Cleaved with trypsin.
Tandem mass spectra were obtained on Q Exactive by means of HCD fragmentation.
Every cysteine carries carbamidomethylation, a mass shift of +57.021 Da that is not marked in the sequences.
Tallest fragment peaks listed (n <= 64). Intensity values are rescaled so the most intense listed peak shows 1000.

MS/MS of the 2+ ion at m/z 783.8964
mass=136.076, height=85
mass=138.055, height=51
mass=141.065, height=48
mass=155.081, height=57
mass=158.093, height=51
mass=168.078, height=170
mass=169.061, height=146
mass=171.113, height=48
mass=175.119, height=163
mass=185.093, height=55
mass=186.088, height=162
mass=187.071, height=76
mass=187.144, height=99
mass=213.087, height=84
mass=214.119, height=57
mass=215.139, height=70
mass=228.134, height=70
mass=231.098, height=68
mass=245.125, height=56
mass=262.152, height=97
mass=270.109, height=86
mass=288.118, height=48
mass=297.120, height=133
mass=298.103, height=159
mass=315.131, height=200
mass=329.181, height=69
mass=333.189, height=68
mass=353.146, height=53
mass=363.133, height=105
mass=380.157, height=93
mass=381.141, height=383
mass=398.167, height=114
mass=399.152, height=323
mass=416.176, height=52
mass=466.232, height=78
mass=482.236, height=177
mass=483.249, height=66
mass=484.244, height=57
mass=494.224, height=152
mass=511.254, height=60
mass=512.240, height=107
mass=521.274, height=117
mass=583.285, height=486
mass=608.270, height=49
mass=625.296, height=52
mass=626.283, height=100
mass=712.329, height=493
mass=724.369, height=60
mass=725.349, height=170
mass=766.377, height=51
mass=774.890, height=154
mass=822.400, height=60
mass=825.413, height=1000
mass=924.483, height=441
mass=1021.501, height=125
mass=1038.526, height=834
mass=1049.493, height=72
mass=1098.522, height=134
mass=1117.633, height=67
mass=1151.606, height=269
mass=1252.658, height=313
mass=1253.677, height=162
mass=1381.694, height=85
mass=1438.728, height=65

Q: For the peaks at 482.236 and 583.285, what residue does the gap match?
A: They sit 101.049 apart, and that matches threonine (T) (residue mass 101.048).

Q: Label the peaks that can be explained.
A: 175.119 y1 +R, 262.152 y2 +S, 482.236 y4 +GY, 583.285 y5 +T, 712.329 y6 +E, 825.413 y7 +L, 924.483 y8 +V, 1038.526 y9 +N, 1151.606 y10 +L, 1252.658 y11 +T, 1381.694 y12 +E, 1438.728 y13 +G, 186.088 b2 +QG, 315.131 b3 +E, 416.176 b4 +T, 245.125 y2-NH3, 1021.501 y9-NH3, 168.078 b2-H2O, 169.061 b2-NH3, 297.120 b3-H2O, 298.103 b3-NH3, 398.167 b4-H2O, 399.152 b4-NH3, 511.254 b5-H2O, 512.240 b5-NH3, 625.296 b6-H2O, 626.283 b6-NH3, 724.369 b7-H2O, 725.349 b7-NH3, 158.093 a2, 774.890 p-H2O++, 187.071 internal GE, 187.144 internal TL-CO, 213.087 internal ET-H2O, 214.119 internal NV, 215.139 internal TL, 228.134 internal LN, 231.098 internal ET, 270.109 internal GET-H2O, 288.118 internal GET, 329.181 internal TLN, 136.076 Y immonium

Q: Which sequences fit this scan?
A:
1. QGETLNVLETGYSR - 99%

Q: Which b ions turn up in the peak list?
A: b2, b3 and b4.

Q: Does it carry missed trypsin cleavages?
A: No site was missed.